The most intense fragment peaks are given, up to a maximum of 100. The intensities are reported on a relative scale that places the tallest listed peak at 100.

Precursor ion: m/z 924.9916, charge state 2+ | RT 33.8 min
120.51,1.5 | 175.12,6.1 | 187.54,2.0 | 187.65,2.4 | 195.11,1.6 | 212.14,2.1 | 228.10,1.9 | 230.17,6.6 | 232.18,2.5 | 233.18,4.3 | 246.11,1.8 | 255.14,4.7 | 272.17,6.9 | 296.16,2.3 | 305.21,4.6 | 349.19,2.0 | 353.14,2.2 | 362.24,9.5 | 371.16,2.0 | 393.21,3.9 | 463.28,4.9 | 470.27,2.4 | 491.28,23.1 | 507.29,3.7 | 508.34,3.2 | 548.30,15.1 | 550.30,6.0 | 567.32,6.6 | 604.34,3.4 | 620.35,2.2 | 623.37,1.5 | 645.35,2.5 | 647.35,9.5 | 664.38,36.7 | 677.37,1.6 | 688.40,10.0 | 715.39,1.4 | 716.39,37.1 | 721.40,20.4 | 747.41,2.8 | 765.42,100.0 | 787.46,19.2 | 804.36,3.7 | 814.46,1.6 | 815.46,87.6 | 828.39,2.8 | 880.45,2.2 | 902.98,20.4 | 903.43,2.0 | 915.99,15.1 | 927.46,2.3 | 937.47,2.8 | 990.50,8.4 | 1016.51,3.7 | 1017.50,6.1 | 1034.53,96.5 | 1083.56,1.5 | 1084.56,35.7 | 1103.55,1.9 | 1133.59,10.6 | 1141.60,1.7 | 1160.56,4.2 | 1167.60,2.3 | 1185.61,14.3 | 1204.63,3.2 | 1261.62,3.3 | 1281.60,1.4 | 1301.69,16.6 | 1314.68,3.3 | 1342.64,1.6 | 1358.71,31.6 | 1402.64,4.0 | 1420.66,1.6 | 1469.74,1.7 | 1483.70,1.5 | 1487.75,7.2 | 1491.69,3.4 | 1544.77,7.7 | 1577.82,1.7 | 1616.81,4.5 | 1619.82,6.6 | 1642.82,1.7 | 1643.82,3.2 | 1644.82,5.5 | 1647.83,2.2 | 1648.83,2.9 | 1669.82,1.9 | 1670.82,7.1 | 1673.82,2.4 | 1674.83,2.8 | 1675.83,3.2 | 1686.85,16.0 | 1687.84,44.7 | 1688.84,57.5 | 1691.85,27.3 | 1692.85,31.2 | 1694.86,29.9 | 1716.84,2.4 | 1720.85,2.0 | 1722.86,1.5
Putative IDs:
- [TMTpro]-GEGPAVPGDTPPPTPR	near certain, 99%
Modified residues: a TMTpro tag on the N-terminus | Formula: C75[13C]7H130N20[15N]2O26 | Precursor error: -0.8 ppm | Explained intensity: 62% | Bond coverage: 14 of 15 | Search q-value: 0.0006 | From protein: Liprin-alpha-3 (Ppfia3, P60469) | Taxon: Mus musculus | Precursor neutral mass: 1847.969 Da | Residues whose order the peaks leave open: P13-T14
Matched peaks:
y1+ 175.12
y2+ 272.17
y4+ 470.27
y5+ 567.32
y6+ 664.38
y7+ 765.42
y8+ 880.45
y9+ 937.47
y10+ 1034.53
y11+ 1133.59
y12+ 1204.63
y13+ 1301.69
y14+ 1358.71
y15+ 1487.75
b1+ 362.24
b2+ 491.28
b3+ 548.30
b4+ 645.35
b5+ 716.39
b6+ 815.46
b9+ 1084.56
b10+ 1185.61
b14+ 1577.82
y2-NH3+ 255.14
y5-NH3+ 550.30
y6-NH3+ 647.35
y7-H2O+ 747.41
y10-H2O+ 1016.51
y10-NH3+ 1017.50
y15-H2O+ 1469.74
b10-H2O+ 1167.60
a2+ 463.28
a5+ 688.40
a6+ 787.46
p-H2O++ 915.99
PP internal 195.11
TPP internal 296.16
PGDT internal 371.16
TPPP internal 393.21
whole tag 305.21

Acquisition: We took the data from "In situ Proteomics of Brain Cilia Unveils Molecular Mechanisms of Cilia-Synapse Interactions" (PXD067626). The sample was prepared from Mus musculus. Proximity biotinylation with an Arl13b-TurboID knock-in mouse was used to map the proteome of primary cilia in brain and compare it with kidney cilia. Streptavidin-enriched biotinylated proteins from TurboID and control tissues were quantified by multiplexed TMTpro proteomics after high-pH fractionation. Sample details: extract: streptavidin-enriched biotinylated proteins; fraction: fraction 3. The digesting enzyme was trypsin. Fragmentation used: HCD.